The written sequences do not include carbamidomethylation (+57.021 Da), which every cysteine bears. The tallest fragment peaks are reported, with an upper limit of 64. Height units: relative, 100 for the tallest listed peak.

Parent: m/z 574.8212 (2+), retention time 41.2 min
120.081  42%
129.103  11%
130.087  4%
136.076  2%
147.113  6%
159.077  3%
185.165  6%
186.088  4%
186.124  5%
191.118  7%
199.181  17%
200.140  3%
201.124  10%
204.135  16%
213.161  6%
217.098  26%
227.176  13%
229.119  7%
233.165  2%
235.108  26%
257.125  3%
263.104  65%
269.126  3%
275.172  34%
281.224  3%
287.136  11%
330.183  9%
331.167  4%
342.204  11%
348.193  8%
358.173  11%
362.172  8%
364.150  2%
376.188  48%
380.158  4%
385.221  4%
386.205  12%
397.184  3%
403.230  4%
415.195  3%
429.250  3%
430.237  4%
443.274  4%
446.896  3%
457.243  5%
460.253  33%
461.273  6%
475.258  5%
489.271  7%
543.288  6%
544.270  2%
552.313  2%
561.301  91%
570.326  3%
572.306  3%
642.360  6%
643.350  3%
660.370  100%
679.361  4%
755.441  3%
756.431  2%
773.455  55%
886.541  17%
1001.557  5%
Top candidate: FDILVTGQAGK
Probability: 99%
PTMs: none; Molecular formula: C52H85N13O16; Bond coverage: 10 of 10; Precursor neutral mass: 1147.628 Da
Peak annotations: 120.081 is imm. F | 129.103 is y_1-H2O | 130.087 is y_1-NH3 | 147.113 is y_1 | 159.077 is int. TG | 185.165 is int. LV-CO | 186.088 is int. GQ | 186.124 is y_2-H2O | 199.181 is int. IL-CO | 201.124 is int. VT | 204.135 is y_2 | 213.161 is int. LV | 227.176 is int. IL | 229.119 is int. DI | 235.108 is a_2 | 257.125 is int. GQA | 263.104 is b_2 | 269.126 is int. TGQ-H2O | 275.172 is y_3 | 287.136 is int. TGQ | 342.204 is int. DIL | 348.193 is a_3 | 358.173 is int. TGQA | 376.188 is b_3 | 385.221 is y_4-H2O | 386.205 is y_4-NH3 | 403.230 is y_4 | 460.253 is y_5 | 489.271 is b_4 | 543.288 is y_6-H2O | 544.270 is y_6-NH3 | 561.301 is y_6 | 570.326 is b_5-H2O | 642.360 is y_7-H2O | 643.350 is y_7-NH3 | 660.370 is y_7 | 755.441 is y_8-H2O | 756.431 is y_8-NH3 | 773.455 is y_8 | 886.541 is y_9 | 1001.557 is y_10

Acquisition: Sample species: Homo sapiens. The digesting enzyme was trypsin. Ion dissociation was performed by HCD.